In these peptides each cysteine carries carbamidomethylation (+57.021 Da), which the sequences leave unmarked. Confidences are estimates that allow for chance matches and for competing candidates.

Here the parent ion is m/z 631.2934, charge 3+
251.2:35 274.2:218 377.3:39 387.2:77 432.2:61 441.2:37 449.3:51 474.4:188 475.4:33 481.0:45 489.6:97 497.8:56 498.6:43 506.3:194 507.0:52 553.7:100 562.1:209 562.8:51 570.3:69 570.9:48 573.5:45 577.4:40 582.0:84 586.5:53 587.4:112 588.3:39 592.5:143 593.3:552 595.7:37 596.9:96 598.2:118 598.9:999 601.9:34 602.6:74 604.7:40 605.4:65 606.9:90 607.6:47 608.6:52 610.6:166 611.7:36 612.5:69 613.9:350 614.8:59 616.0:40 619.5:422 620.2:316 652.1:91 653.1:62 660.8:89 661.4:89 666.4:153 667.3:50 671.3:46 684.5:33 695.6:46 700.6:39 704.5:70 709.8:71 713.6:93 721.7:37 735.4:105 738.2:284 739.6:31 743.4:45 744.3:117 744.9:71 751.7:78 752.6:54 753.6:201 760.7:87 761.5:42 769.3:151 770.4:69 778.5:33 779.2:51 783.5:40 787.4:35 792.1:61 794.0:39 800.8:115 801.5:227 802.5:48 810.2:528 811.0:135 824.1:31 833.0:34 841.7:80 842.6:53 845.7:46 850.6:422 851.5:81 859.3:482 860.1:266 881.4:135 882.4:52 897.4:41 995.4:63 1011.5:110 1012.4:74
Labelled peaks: y2 +VR at 274.2, y3 +I at 387.2, y4 +S at 474.4, y6 +S(ph)Q at 769.3, y7 +Q at 897.4, y8 +N at 1011.5, y8++ at 506.3, y10++ +SQ at 613.9, b2 +HL at 251.2, b6 at 666.4, b8 +SQ at 881.4, b9 +N at 995.4, b14++ at 810.2, b15++ +V at 859.3, y6-H3PO4 at 671.3, b7-H2O at 735.4, b11-H3PO4++ at 596.9, b12-H3PO4++ at 660.8, b13-H3PO4++ at 704.5, b13-H2O++ at 744.3, b15-H2O++ at 850.6, b13++ or b7 at 753.6, prec-H3PO4+++ at 598.9, y4 isotope at 475.4, b6 isotope at 667.3, y6 isotope at 770.4, b8 isotope at 882.4, y8 isotope at 1012.4
Peptide matches:
- HLEASQSQNQS(ph)QSIVR (high)
Molecular formula: C73H123N26O31P
Theoretical neutral mass: 1890.8585 Da
Precursor mass error: -0.1 ppm
Bonds covered: 9 of 15
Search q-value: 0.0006
Neutral mass: 1890.858 Da
Order not fixed by the main ion series: H1-L2, E3-Q6, S7-Q8, S11-Q12

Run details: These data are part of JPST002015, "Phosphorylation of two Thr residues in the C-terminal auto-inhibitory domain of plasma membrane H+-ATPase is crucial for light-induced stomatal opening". Source organism: Arabidopsis thaliana. Sample conditions: material: guard cell protoplasts; extract: phosphopeptides (HAMMOC enrichment). Cleaved with trypsin. The mass spectrometer was LTQ Orbitrap. Fragment m/z values are accurate only to about 0.5.